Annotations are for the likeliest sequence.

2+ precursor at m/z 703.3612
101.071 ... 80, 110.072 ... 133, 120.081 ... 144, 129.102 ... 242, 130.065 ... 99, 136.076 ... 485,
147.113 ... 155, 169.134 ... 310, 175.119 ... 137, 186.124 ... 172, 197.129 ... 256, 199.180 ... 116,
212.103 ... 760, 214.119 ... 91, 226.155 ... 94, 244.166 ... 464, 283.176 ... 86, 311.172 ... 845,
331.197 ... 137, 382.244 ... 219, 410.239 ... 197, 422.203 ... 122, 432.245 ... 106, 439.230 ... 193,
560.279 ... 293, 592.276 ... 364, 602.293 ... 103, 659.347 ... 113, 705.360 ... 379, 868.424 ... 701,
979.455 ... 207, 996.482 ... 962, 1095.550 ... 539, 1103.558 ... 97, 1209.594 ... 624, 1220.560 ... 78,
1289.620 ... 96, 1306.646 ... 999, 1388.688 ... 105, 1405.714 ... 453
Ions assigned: 147.113 [y1], 244.166 [y2], 331.197 [y3], 432.245 [y4], 592.276 [y5], 705.360 [y6], 868.424 [y7], 996.482 [y8], 1095.550 [y9], 1209.594 [y10], 1306.646 [y11], 197.129 [b2], 311.172 [b3], 410.239 [b4], 129.102 [y1-H2O], 226.155 [y2-H2O], 979.455 [y8-NH3], 1289.620 [y11-NH3], 169.134 [a2], 283.176 [a3], 382.244 [a4], 1405.714 [precursor], 186.124 [int NV-CO], 212.103 [int PN], 214.119 [int NV], 439.230 [int PNVQ], 602.293 [int PNVQY], 101.071 [imm Q], 136.076 [imm Y]
Peptide: VPNVQYIC[+57.0215]TSPK
How sure: very high, 99%
Elemental formula: C62H100N16O19S
Calculated mass: 1404.7071 Da
Precursor error: +0.5 ppm
Bond coverage: 11 of 11
Measured neutral mass: 1404.708 Da

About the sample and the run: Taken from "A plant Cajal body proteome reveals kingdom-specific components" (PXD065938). Species of origin: Nicotiana benthamiana. The sample: material: leaf; extract: streptavidin-enriched biotinylated proteins; treatment: biotin labelling; method: Q Exactive HF, top7; pooled peak list. Peptides were generated by digestion with trypsin. The software merged each recognised isotope cluster into one peak at charge 1.